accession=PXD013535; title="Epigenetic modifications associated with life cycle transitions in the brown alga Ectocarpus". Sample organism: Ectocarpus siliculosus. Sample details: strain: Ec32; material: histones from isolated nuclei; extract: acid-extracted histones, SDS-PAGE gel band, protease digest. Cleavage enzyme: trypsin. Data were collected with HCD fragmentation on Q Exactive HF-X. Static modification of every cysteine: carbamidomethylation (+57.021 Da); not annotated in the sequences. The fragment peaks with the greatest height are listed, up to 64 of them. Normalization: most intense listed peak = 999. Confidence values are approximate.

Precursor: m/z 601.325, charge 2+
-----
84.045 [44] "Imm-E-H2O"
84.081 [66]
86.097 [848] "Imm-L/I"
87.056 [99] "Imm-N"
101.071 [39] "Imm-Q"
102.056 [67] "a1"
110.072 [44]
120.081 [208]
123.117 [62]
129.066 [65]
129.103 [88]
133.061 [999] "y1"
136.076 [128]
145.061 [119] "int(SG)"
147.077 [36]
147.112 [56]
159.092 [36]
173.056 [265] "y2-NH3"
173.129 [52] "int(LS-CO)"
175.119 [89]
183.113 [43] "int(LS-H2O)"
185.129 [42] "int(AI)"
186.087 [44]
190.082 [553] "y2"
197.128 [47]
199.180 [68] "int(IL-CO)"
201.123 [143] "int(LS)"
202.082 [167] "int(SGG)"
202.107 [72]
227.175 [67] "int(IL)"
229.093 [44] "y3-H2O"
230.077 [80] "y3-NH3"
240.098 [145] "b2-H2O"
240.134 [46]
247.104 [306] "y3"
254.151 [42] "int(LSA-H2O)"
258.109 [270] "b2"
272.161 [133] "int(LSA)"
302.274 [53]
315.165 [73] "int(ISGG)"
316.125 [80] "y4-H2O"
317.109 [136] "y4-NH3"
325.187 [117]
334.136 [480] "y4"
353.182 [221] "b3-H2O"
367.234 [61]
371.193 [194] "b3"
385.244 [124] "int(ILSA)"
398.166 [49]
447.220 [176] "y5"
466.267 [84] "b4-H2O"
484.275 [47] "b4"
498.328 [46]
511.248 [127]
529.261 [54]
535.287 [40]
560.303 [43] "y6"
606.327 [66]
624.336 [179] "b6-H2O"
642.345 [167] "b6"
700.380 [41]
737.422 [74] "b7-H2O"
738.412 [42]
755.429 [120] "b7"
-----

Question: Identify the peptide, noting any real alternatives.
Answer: EQILSAIISGGN, probability 99%

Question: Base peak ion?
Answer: The m/z 133.061 peak is y1, meaning the last residue (N), charge 1+.

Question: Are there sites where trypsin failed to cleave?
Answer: Missed cleavages: none.

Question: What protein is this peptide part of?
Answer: Uncharacterized protein (Esi_0035_0155, D7FYY7), residues 197 to 208.